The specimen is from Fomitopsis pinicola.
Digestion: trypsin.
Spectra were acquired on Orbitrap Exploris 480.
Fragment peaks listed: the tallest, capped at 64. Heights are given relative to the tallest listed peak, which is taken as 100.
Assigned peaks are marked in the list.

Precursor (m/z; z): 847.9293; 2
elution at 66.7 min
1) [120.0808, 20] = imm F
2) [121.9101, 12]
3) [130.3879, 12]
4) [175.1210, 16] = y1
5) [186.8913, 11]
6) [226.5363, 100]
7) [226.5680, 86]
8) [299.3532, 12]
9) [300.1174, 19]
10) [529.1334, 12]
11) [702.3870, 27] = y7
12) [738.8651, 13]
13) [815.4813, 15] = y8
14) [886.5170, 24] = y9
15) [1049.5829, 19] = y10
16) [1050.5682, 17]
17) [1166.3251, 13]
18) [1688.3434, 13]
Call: AFPSDQYAIATQVAGR (probable)
PTMs: none
Molecular formula: C75H115N21O24
Error: +1.0 ppm
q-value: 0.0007
Residues whose order the peaks leave open: A1-Q6, A10-G15